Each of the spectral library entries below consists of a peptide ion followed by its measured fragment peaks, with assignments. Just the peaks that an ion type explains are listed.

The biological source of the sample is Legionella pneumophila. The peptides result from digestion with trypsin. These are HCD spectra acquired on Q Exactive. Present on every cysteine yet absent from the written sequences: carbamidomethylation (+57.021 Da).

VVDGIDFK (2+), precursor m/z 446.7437
{120.081, 383} imm. F;
{129.102, 178} y1-18;
{130.086, 40} y1-17;
{147.113, 128} y1;
{171.149, 999} a2;
{173.056, 24} int. DG;
{199.144, 205} b2;
{201.124, 21} int. ID-28;
{229.118, 28} int. ID;
{276.171, 38} y2-18;
{286.140, 99} int. DGI;
{294.181, 402} y2;
{391.198, 22} y3-18;
{401.167, 160} int. DGID;
{409.208, 153} y3;
{579.314, 230} y5;
{676.331, 32} y6-18;
{694.341, 612} y6;
{793.410, 186} y7
Probability: 0.99

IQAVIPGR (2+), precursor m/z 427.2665
{101.071, 13} imm. Q;
{143.118, 12} int. AV-28;
{155.082, 18} int. PG;
{171.113, 11} int. AV;
{172.108, 27} int. QA-28;
{175.119, 64} y1;
{200.103, 23} int. QA;
{214.155, 21} a2;
{225.123, 129} b2-17;
{232.140, 10} y2;
{242.150, 266} b2;
{299.171, 17} int. QAV;
{312.167, 140} y3-17;
{313.187, 98} b3;
{329.193, 332} y3;
{367.234, 23} int. VIPG;
{384.260, 11} a4;
{395.229, 11} b4-17;
{412.256, 16} b4;
{425.250, 10} y4-17;
{442.277, 146} y4;
{541.346, 216} y5;
{612.383, 999} y6;
{723.415, 119} y7-17;
{740.442, 77} y7
Probability: 0.99

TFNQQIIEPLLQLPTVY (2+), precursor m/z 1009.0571
{101.071, 153} imm. Q;
{102.055, 122} imm. E;
{120.081, 717} imm. F;
{136.076, 364} imm. Y;
{182.081, 104} y1;
{249.123, 378} b2;
{280.166, 655} int. PTV-18;
{281.149, 281} y2;
{298.176, 234} int. PTV;
{339.202, 104} int. QLP;
{355.234, 110} int. QII;
{452.287, 499} int. PLLQ;
{479.250, 999} y4;
{565.371, 343} int. PLLQL;
{592.334, 163} y5;
{619.286, 105} b5;
{714.360, 138} b6-18;
{715.342, 256} b6-17;
{732.368, 105} b6;
{974.490, 142} b8;
{1172.653, 278} y10
Probability: 0.99

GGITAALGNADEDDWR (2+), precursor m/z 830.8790
{155.082, 41} int. TA-18;
{173.092, 81} int. TA;
{175.119, 100} y1;
{187.144, 84} int. IT-28;
{215.139, 78} int. IT;
{228.134, 99} b3;
{244.129, 166} int. TAA;
{311.171, 67} b4-18;
{329.182, 94} b4;
{361.199, 575} y2;
{372.224, 55} a5;
{382.208, 98} b5-18;
{400.219, 80} b5;
{443.262, 61} a6;
{453.246, 286} b6-18;
{471.257, 225} b6;
{476.226, 86} y3;
{720.295, 159} y5;
{835.322, 221} y6;
{906.358, 73} y7;
{1020.401, 163} y8;
{1077.424, 999} y9;
{1190.508, 338} y10;
{1261.546, 337} y11;
{1332.576, 72} y12
Probability: 0.99

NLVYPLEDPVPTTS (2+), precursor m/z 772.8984
{136.076, 193} imm. Y;
{189.087, 181} y2-18;
{200.139, 288} a2;
{207.098, 276} y2;
{228.134, 463} b2;
{282.145, 238} int. PTT-18;
{299.208, 84} a3;
{300.155, 103} int. PTT;
{308.145, 61} y3;
{312.155, 57} int. DPV;
{327.203, 713} b3;
{340.187, 157} int. PLE;
{387.187, 137} y4-18;
{405.198, 999} y4;
{455.214, 452} int. PLED;
{490.266, 75} b4;
{503.250, 63} int. YPLE;
{552.266, 61} int. PLEDP;
{601.320, 64} y6;
{651.335, 310} int. PLEDPV;
{1055.526, 68} y10
Probability: 0.99